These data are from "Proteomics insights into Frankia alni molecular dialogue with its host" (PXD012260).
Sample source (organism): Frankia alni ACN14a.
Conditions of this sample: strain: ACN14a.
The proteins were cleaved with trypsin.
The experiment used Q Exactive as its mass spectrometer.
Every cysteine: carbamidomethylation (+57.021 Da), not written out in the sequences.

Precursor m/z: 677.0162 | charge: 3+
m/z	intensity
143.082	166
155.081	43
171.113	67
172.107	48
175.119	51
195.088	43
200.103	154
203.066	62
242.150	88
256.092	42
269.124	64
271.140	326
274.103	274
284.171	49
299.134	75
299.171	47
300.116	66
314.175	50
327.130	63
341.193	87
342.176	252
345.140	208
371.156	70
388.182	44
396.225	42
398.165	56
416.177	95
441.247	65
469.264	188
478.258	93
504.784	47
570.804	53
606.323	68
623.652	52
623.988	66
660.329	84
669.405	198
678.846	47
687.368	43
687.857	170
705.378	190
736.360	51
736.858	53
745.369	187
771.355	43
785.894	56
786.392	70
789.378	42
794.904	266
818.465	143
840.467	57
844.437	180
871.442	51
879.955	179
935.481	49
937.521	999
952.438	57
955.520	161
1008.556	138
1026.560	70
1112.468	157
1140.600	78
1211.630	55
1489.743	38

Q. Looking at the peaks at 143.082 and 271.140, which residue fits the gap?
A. The observed gap, 128.058, agrees with the residue mass of glutamine (Q), 128.059.

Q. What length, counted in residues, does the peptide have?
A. Residues: 20.

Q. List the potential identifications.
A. AAQAVVDYANAHLGGLHGHK, probability 99%

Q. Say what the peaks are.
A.
y2 284.17
y3 341.19
y4 478.26
y7 705.38
y8 818.47
y9 955.52
y10 1026.56
y11 1140.60
y11++ 570.80
y12 1211.63
y12++ 606.32
y13++ 687.86
y14 1489.74
y14++ 745.37
y15++ 794.90
y16++ 844.44
y17++ 879.96
b2 143.08
b3 271.14
b4 342.18
b5 441.25
y14-H2O++ 736.36
y14-NH3++ 736.86
y15-H2O++ 785.89
y15-NH3++ 786.39
y18-NH3++ 935.48
int AV 171.11
int AQ-CO 172.11
int HG 195.09
int AQ 200.10
int QAV 299.17
Looks chimeric with: LQCYEGLDEAR (2+), giving y1 175.12, b2 242.15, y6 660.33, y7 789.38, y8 952.44, y9 1112.47